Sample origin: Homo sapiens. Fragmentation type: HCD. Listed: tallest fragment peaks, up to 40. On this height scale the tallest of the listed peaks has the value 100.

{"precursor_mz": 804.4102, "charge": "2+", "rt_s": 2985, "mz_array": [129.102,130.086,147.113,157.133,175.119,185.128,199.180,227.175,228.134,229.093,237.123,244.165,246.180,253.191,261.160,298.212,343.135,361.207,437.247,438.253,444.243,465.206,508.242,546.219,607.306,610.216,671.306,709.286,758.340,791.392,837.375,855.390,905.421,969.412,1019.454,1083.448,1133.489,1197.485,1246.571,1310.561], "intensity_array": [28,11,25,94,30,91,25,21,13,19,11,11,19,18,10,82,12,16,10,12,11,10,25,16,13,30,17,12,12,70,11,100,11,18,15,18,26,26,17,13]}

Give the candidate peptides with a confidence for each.
AIILNNNPSYM[+15.9949]DVK
Chance of being right: 99%

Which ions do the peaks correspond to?
129.102	y1-H2O
130.086	y1-NH3
147.113	y1
157.133	a2
185.128	b2
199.180	int(II-CO)
227.175	int(II)
228.134	int(LN)
229.093	int(NN)
246.180	y2
298.212	b3
343.135	int(NNN)
361.207	y3
444.243	y4-CH4SO
508.242	y4
607.306	y5-CH4SO
610.216	int(PSYM[+15.9949]D)
671.306	y5
709.286	int(PSYM[+15.9949]DV)
758.340	y6
791.392	y7-CH4SO
837.375	y7-H2O
855.390	y7

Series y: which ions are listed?
y1, y2, y3, y4, y5, y6 and y7.